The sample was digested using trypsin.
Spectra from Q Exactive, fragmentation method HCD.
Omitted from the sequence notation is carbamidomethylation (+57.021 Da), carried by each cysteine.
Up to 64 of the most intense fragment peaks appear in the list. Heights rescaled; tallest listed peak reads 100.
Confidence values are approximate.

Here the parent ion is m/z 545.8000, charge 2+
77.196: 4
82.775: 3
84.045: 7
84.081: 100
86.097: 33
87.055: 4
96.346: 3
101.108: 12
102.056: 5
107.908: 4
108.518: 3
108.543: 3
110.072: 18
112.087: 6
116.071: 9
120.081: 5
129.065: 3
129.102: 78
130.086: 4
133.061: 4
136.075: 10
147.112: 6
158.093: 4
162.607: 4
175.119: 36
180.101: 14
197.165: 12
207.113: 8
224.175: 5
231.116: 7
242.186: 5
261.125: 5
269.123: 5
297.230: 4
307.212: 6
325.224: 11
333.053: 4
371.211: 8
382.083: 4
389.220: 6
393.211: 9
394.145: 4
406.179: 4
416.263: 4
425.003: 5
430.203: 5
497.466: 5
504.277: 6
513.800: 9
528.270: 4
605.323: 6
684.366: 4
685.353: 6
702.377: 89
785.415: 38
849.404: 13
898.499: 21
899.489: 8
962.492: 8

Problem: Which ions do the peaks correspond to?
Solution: imm. E-H2O 84.045, imm. K-NH3 84.081, imm. L/I 86.097, a1 101.108, imm. E 102.056, imm. R-NH3 112.087, y1-NH3 158.093, y1 175.119, b2-H2O 224.175, b2 242.186, b3-CH4SO 325.224, b3-H2O 371.211, b3 389.220, y4 504.277, p-CH4SO(2+) 513.800, y5 605.323, y6-H2O 684.366, y6-NH3 685.353, y6 702.377, y7-CH4SO 785.415, y7 849.404, y8-CH4SO 898.499, y8 962.492

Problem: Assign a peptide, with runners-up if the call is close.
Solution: KLM[Oxidation]PTSLER (very high, 99%)